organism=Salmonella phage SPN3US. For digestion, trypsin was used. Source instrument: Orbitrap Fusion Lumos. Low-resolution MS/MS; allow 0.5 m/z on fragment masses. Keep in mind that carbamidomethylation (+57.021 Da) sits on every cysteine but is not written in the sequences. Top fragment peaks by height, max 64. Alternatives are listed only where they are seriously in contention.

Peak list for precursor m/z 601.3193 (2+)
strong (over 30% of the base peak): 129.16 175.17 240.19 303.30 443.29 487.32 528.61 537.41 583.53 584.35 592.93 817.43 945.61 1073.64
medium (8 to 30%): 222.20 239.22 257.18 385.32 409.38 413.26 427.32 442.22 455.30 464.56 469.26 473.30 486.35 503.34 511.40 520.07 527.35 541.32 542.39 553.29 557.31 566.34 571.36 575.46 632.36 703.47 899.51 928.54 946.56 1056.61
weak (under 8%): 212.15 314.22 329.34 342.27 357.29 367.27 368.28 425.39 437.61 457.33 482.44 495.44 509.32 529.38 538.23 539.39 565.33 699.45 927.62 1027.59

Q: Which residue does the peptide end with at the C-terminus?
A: R (arginine).

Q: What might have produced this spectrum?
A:
* KQQNAEAEKR, firm, 99%

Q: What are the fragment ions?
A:
| m/z | ion |
|---|---|
| 175.17 | y1 |
| 239.22 | b2-H2O |
| 240.19 | b2-NH3 |
| 257.18 | b2 |
| 303.30 | y2 |
| 357.29 | a3 |
| 367.27 | b3-H2O |
| 385.32 | b3 |
| 409.38 | y7 2+ |
| 473.30 | y8 2+ |
| 482.44 | b4-NH3 |
| 486.35 | y4-NH3 |
| 503.34 | y4 |
| 537.41 | y9 2+ |
| 553.29 | b5-NH3 |
| 632.36 | y5 |
| 699.45 | b6 |
| 703.47 | y6 |
| 817.43 | y7 |
| 899.51 | b8 |
| 927.62 | y8-H2O |
| 928.54 | y8-NH3 |
| 945.61 | y8 |
| 946.56 | y8 isotope |
| 1027.59 | b9 |
| 1056.61 | y9-NH3 |
| 1073.64 | y9 |

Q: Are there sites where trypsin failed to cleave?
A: The enzyme failed to cut after K1 and K9, giving a count of 2.